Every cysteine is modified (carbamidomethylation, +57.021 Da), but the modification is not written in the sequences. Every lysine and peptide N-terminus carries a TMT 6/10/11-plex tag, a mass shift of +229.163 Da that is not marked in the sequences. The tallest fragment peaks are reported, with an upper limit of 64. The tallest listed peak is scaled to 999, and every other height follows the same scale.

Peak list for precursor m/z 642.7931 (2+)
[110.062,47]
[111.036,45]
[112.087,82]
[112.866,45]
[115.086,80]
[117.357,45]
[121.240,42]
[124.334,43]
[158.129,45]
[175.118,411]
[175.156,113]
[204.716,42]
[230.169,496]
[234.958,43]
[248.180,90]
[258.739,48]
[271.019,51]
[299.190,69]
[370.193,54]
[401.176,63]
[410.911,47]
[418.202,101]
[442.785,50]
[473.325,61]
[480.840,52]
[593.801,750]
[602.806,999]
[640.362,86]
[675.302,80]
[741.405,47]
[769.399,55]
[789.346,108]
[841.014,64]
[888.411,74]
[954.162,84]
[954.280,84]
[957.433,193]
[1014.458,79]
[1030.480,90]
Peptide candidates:
  S[Phospho]VNGAENER, 0.99
Intensity explained: 46% | Backbone bonds with an ion: 5 of 8 | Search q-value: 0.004 | Protein: Dynein axonemal intermediate chain 4 (BOP5, Q5XPS1) | Organism: Chlamydomonas reinhardtii
Peak identities:
112.09,immonium R-17
175.12,y1
230.17,cleaved tag
401.18,y3-17
418.20,y3
593.80,precursor-98^2+
640.36,b5-98
675.30,y6
769.40,b6-98
789.35,y7
888.41,y8

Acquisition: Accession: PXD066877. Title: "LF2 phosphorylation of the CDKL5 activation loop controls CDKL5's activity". Source species: Chlamydomonas reinhardtii. Peptides were generated by digestion with trypsin. These are HCD spectra.